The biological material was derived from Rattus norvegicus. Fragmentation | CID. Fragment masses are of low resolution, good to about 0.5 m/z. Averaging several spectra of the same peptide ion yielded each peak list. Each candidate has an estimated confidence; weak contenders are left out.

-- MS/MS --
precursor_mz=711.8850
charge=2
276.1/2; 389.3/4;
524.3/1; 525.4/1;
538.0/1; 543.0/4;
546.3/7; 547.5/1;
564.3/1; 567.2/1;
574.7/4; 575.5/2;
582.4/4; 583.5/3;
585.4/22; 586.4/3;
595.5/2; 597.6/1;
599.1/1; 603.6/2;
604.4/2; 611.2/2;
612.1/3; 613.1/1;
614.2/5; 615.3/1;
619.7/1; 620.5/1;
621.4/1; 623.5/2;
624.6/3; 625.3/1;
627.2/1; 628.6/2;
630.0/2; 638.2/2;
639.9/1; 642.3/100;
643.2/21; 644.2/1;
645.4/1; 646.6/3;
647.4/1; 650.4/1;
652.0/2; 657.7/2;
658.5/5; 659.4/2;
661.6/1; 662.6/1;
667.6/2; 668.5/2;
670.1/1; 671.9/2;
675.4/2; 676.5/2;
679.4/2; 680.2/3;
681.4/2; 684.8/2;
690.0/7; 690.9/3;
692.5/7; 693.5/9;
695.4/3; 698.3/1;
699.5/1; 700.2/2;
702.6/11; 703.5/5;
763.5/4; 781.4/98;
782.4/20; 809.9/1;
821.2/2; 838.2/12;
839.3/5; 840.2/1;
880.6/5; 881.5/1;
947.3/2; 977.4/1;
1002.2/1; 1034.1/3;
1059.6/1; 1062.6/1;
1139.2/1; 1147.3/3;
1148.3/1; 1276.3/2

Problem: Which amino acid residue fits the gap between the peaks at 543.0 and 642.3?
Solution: Measured gap 99.3 versus residue mass 99.1: a match to valine (V).

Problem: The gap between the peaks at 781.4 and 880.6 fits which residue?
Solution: The match is valine (V): gap 99.2, residue mass 99.1.

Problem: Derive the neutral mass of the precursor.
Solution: Neutral mass = 2 × (m/z − 1.00728) = 1421.755 Da.

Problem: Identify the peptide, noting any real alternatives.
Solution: Q(pyro)YGPNVPVPVLEK (confidence 99%)

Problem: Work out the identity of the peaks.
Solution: 389.3 -> y3; 543.0 -> b5; 546.3 -> y10²⁺; 574.7 -> y11²⁺; 585.4 -> y5; 586.4 -> y5 13C; 614.2 -> a6; 642.3 -> b6; 643.2 -> b6 13C; 702.6 -> precursor-H2O²⁺; 763.5 -> y7-H2O; 781.4 -> y7; 782.4 -> y7 13C; 838.2 -> b8; 839.3 -> b8 13C; 880.6 -> y8; 881.5 -> y8 13C